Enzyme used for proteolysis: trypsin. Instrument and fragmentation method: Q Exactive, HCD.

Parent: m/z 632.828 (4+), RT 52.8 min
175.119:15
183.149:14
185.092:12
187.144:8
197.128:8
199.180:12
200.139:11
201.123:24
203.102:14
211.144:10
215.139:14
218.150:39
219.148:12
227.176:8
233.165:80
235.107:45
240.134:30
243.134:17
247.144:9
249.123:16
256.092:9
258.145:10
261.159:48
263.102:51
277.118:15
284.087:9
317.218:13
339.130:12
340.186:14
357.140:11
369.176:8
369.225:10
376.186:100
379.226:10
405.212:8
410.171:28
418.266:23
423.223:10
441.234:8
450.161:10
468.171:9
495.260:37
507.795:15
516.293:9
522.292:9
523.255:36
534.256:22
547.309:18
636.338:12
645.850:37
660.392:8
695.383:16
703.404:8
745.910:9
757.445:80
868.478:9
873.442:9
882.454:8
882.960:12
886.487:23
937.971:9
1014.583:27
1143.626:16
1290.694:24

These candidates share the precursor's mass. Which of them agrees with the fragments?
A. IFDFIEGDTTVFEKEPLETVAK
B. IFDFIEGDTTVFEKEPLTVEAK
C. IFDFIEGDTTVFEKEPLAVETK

A fits best. b and y ions with a match: 20 for A, 18 for B and 17 for C.

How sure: almost certain, 99%
What each peak is:
ion	m/z
int PL-CO	183.149
int TT-H2O	185.092
y2-H2O	200.139
y2-NH3	201.123
int TT	203.102
int PL	211.144
int IE-CO	215.139
y2	218.150
int VF-CO	219.148
a2	233.165
int FD-CO	235.107
int EK-H2O	240.134
int IE	243.134
int VF	247.144
int FE-CO	249.123
int EK	258.145
b2	261.159
int FD	263.102
int FE	277.118
y3	317.218
int EPL	340.186
b3	376.186
y7 2+	379.226
int FEK	405.212
int FDF	410.171
y4	418.266
int PLET	441.234
a4	495.260
y9 2+	507.795
b4	523.255
int FEKE	534.256
y5	547.309
b5	636.338
y11 2+	645.850
y6	660.392
y12 2+	695.383
y13 2+	745.910
y7	757.445
y8-H2O	868.478
y16-H2O 2+	873.442
y16 2+	882.454
y16 2+ isotope	882.960
y8	886.487
y17-H2O 2+	937.971
y9	1014.583
y10	1143.626
y11	1290.694